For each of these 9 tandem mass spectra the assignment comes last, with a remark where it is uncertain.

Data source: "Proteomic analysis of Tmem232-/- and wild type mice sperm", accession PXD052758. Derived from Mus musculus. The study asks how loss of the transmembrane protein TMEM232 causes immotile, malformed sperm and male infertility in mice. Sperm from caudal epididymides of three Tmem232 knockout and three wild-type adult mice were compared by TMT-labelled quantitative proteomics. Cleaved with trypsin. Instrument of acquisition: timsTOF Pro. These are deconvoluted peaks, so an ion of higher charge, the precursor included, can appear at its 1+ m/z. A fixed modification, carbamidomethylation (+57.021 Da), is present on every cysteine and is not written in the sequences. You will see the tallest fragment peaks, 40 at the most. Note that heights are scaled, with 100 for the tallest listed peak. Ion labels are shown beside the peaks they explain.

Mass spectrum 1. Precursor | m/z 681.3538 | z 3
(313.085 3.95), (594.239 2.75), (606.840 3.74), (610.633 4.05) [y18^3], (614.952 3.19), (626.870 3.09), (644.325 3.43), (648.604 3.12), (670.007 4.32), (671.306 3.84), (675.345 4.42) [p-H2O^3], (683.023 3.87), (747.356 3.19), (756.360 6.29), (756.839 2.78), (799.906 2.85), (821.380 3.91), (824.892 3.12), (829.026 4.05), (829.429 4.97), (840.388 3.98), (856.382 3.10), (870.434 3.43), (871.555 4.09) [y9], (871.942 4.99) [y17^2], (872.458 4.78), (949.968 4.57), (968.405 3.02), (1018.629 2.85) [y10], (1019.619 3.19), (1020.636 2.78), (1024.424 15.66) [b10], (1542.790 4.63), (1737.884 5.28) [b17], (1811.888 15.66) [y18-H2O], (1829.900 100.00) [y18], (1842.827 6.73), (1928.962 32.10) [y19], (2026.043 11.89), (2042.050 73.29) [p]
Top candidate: IVSSNVGVDDFGLGILLASK with a calcium ion in place of two protons (+37.947 Da); the site is not settled
How sure: 40%
Other contenders: none

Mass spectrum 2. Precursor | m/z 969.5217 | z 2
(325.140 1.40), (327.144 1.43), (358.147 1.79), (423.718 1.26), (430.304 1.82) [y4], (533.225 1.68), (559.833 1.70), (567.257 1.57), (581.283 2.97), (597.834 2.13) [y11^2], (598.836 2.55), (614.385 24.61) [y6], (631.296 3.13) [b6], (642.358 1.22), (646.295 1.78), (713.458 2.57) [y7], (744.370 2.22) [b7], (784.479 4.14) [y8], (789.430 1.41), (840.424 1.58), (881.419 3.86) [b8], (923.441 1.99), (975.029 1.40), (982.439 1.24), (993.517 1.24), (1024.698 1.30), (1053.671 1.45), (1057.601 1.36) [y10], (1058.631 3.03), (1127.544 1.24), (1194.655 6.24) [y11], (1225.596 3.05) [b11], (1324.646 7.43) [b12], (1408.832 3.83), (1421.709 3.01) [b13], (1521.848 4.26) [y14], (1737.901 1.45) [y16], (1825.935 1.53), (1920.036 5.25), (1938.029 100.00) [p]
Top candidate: ISSEDVLHSWAVPSLGLK
How sure: 99%
Other contenders: none
Elemental formula: C88H140N22O27
Precursor error: +1.6 ppm
Backbone bonds with an ion: 10 of 17

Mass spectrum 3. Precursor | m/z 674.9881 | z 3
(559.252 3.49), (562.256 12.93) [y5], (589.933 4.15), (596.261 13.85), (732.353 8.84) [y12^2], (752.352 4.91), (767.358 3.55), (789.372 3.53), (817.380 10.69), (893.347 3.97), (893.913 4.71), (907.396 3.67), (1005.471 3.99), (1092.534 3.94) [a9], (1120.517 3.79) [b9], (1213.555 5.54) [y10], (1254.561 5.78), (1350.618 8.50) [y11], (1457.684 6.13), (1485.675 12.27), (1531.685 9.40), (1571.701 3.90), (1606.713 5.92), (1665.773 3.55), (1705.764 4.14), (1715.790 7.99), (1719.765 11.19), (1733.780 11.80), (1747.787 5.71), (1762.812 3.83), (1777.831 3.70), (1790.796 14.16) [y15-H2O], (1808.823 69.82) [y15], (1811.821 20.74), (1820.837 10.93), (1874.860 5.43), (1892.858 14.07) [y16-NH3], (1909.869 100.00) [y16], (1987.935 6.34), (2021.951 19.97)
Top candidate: ITSEELHYFVQNHFTSA
How sure: 70%
Other contenders: none

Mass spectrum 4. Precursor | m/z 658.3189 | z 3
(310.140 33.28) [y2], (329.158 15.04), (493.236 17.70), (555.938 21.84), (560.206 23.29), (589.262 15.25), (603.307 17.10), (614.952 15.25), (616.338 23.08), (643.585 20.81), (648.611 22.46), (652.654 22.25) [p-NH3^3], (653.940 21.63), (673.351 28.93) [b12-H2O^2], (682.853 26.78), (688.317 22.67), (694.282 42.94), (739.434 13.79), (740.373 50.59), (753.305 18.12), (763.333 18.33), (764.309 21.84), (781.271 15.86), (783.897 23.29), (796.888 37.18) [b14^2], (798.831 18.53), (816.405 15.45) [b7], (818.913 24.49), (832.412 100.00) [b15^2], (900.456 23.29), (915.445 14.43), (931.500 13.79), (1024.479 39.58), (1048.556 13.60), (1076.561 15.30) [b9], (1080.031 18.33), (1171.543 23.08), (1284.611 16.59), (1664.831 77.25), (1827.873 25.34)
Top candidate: RQEAPPHIFSISDNAYQ
How sure: 75%
Other contenders: none

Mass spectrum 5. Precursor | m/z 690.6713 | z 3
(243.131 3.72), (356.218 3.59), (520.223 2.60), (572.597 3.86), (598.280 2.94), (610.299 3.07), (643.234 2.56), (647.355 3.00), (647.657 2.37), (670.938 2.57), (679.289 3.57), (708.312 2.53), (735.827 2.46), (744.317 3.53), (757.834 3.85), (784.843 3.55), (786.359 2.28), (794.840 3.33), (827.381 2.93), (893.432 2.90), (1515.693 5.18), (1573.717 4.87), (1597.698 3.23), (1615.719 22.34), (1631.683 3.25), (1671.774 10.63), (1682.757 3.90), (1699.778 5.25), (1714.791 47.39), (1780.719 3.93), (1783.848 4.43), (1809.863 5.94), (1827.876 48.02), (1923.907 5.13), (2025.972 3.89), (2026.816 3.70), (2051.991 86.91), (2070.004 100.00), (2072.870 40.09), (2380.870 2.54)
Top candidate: none found

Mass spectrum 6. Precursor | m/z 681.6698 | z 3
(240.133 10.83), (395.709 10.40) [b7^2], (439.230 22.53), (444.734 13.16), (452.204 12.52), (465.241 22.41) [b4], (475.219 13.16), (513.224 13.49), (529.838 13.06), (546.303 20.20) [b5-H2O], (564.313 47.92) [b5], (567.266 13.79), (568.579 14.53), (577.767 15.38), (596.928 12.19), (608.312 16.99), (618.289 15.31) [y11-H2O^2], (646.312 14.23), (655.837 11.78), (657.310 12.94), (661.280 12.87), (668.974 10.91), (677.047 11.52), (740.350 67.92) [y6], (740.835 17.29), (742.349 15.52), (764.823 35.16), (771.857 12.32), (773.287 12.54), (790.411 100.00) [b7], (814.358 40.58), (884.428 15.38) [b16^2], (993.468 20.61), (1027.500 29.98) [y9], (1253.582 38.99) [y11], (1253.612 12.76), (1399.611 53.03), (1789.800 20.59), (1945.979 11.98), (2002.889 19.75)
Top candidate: IDHVVPEPESSLTEAYEK
How sure: 90%
Other contenders: none
Elemental formula: C90H139N21O33
Precursor error: +1.5 ppm
Backbone bonds with an ion: 6 of 17

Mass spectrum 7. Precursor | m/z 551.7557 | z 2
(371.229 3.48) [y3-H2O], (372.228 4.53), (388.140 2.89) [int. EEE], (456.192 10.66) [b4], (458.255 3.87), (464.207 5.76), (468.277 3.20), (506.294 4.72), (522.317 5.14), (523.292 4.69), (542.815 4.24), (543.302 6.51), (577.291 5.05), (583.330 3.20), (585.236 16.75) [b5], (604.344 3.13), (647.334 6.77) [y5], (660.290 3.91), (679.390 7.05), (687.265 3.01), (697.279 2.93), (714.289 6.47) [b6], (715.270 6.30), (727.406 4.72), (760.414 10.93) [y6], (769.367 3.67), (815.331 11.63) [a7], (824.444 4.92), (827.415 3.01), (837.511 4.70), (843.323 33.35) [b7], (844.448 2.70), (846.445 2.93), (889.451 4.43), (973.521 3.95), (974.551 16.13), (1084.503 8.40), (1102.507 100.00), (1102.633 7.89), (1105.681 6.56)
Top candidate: CAE[Dehydrated]LEEELK
How sure: 70%
Other contenders: none

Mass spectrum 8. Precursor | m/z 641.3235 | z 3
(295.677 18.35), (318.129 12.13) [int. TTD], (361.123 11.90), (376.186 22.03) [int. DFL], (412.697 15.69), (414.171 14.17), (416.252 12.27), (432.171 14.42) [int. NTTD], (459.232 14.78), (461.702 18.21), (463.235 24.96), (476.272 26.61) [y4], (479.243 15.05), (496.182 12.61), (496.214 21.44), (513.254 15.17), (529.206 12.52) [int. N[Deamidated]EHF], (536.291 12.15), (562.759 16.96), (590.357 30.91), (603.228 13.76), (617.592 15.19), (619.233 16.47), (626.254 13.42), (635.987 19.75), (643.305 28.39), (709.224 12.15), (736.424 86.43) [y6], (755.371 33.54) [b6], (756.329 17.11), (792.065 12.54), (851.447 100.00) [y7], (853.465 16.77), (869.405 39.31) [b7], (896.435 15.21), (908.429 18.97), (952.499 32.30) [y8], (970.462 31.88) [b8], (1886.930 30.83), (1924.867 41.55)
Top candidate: LN[Deamidated]EHFLNTTDFLDTIK
How sure: 80%
Other contenders: none

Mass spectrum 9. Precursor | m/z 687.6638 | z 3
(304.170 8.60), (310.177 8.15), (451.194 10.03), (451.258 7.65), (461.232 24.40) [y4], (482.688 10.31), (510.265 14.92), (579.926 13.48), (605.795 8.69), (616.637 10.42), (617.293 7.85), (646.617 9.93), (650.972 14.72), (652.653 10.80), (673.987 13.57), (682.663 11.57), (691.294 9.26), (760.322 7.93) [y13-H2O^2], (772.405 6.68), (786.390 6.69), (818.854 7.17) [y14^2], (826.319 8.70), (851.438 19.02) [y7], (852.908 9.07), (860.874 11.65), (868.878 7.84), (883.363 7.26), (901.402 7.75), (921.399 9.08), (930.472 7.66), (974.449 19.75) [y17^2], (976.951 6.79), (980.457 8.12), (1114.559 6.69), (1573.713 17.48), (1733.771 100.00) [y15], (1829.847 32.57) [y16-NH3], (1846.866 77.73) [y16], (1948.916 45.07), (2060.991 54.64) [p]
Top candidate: ITLPVDFVTADKFDENAK with a calcium ion in place of two protons (+37.947 Da); the site is not settled
How sure: 40%
Other contenders: none